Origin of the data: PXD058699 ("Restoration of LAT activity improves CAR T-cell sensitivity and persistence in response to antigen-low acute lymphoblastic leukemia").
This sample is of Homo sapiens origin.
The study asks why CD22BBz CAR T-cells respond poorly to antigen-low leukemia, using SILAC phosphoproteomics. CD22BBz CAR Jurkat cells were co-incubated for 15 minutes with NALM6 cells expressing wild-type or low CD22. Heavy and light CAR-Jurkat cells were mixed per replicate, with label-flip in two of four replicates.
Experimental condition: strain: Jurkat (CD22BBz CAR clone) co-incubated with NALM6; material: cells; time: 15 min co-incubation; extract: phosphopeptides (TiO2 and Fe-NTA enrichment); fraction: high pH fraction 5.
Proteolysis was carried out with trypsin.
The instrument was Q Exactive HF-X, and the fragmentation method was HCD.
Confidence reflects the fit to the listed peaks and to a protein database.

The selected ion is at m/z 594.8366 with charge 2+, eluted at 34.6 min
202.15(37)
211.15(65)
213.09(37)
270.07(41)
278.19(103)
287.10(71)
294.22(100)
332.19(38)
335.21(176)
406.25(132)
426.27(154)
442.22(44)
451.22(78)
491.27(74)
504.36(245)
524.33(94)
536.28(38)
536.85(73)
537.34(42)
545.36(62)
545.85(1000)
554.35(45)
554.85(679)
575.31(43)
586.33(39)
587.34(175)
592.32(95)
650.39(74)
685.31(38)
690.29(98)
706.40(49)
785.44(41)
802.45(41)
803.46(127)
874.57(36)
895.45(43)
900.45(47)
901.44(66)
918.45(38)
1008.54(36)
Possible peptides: none found
Precursor neutral mass: 1187.659 Da